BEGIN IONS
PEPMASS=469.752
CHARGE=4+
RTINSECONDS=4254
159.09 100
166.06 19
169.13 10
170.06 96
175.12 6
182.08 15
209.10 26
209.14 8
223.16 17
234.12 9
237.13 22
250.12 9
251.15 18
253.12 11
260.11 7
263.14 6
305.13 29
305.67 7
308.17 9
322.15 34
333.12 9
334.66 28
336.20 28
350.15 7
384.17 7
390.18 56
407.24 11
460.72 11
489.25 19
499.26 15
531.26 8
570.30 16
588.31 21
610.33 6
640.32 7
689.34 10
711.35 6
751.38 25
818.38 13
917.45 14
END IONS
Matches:
1. LHPVYIHVVEGYT(-h2o)GGPR - outside chance
Observed mass: 1874.979 Da
Fragment ions: {"y1": 175.12, "y7": 689.34, "y8": 818.38, "y9": 917.45, "y16+++": 588.31, "b2": 251.15, "b5": 610.33, "b5++": 305.67, "a2": 223.16}

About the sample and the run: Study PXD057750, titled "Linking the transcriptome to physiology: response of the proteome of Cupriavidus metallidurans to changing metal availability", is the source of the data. The specimen is from Cupriavidus metallidurans CH34. Experimental condition: medium: Tris-buffered mineral salt medium with sodium gluconate. Protease used: trypsin. The peptide ions were fragmented by HCD; the mass spectrometer was Orbitrap Exploris 480.